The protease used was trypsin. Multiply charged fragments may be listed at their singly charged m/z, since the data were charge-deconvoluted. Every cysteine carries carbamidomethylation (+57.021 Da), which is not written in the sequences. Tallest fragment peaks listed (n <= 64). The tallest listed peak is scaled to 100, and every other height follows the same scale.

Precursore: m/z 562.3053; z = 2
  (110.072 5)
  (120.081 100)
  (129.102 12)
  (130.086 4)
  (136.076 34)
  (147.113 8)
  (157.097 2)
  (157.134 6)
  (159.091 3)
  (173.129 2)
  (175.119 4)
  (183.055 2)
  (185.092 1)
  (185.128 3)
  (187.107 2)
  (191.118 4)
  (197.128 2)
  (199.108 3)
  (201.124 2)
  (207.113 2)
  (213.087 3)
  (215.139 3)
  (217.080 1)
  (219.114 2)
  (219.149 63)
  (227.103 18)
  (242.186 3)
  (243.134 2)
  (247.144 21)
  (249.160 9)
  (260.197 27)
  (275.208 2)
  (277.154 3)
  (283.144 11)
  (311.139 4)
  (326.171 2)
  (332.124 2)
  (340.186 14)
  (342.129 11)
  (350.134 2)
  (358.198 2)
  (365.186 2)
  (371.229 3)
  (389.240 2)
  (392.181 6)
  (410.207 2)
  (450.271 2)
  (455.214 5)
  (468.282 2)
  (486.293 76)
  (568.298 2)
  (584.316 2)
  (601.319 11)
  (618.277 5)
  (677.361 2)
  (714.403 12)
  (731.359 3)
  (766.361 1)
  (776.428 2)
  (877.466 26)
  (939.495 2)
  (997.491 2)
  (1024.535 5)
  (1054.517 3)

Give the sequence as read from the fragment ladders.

In neutral form, the 2+ precursor at m/z 562.3053 has a mass of 1122.596 Da.

Beginning at water plus a proton (19.018), read the y ions from the C-terminus:
y1 147.113: +128.095 = K
y2 260.197: +113.084 = L/I
y3 389.240: +129.043 = E
y4 486.293: +97.053 = P
y5 601.319: +115.026 = D
y6 714.403: +113.084 = L/I
y7 877.466: +163.063 = Y
y8 1024.535: +147.069 = F
MH+ - last y ion: 99.07 = V

b ladder, read from the N-terminal end, beginning with a proton (1.007):
b2 247.144: +246.137 = a mass that would fit F + V
b3 410.207: +163.063 = Y

The matched sequence, VFYIDPELK, has a theoretical mass of 1122.596 Da. The masses do not tell L from I, so that choice is not read from the ladders.

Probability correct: 99%
Identified fragments: 120.081 imm(F), 129.102 y1-H2O, 130.086 y1-NH3, 136.076 imm(Y), 147.113 y1, 185.092 DP-CO internal, 199.108 PE-CO internal, 213.087 DP internal, 215.139 EL-CO internal, 219.149 a2, 227.103 PE internal, 242.186 y2-H2O, 243.134 EL internal, 247.144 b2, 249.160 YI-CO internal, 260.197 y2, 277.154 YI internal, 283.144 FY-CO internal, 311.139 FY internal, 326.171 IDP internal, 340.186 PEL internal, 342.129 DPE internal, 371.229 y3-H2O, 389.240 y3, 392.181 YID internal, 410.207 b3, 455.214 IDPE internal, 468.282 y4-H2O, 486.293 y4, 601.319 y5, 714.403 y6, 877.466 y7, 1024.535 y8